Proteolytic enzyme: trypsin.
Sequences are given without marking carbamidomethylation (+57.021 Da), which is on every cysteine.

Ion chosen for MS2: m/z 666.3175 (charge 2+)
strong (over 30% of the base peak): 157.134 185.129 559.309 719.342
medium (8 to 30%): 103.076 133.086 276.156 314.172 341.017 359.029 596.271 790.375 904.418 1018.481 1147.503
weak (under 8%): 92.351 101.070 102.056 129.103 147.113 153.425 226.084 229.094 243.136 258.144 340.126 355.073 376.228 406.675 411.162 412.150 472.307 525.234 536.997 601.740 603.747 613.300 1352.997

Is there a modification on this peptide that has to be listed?
No modifications to list.

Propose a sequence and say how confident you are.
ALENNACPSVEK
Confidence in the match: firm, 99%

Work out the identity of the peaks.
{"147.113": "y1", "276.156": "y2", "559.309": "y5", "719.342": "y6", "790.375": "y7", "904.418": "y8", "1147.503": "y10", "185.129": "b2", "314.172": "b3", "613.300": "b6", "129.103": "y1-H2O", "258.144": "y2-H2O", "525.234": "b5-NH3", "596.271": "b6-NH3", "157.134": "a2", "229.094": "internal-NN", "243.136": "internal-LE", "102.056": "immonium E"}

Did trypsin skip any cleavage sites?
Missed sites: 0.

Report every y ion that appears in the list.
y1, y2, y5, y6, y7, y8 and y10.

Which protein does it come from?
Acetyl-coenzyme A synthetase (acsA, O25686, Helicobacter pylori), residues 211 to 222.

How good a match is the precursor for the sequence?
The expected m/z is 666.3166, making the error +1.3 ppm.